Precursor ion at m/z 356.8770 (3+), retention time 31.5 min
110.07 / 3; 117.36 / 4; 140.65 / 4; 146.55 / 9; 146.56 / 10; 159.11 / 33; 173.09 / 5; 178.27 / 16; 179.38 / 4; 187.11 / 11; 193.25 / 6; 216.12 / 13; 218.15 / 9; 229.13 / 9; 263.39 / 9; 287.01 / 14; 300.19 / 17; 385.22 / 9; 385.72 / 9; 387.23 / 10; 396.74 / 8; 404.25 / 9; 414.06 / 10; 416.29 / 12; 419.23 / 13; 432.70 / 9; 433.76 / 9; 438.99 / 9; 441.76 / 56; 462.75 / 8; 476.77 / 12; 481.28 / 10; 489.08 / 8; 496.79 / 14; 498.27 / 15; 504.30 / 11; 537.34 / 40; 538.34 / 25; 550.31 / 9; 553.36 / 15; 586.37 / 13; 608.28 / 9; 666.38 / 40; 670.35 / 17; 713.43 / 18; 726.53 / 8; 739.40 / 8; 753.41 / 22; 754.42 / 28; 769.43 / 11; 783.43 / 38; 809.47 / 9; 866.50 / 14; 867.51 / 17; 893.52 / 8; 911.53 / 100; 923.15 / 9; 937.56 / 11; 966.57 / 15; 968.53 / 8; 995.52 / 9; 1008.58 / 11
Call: SVISEHIKR, probability 99%
Mods: none
Elemental formula: C46H81N15O14
Monoisotopic mass: 1067.6087 Da
Precursor error: +0.4 ppm
Intensity explained: 53%
Cleavages seen: 7 of 8
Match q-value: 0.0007
Annotation:
110.07	Imm-H
159.11	a2
187.11	b2
300.19	b3
385.22	y6^2+
387.23	b4
404.25	c4
416.29	y3
433.76	z7^2+
441.76	y7^2+
537.34	z4
553.36	y4
666.38	z5
670.35	c6
753.41	z6
754.42	z6+H
769.43	y6
783.43	c7
866.50	z7
911.53	c8

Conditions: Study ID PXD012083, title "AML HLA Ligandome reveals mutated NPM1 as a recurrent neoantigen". Sample organism: Homo sapiens. The sample: clinical group: acute myeloid leukemia; extract: HLA-bound peptides (immunoprecipitation). Data were acquired on peptides that had not been treated with a protease. Fragmented using EThcD.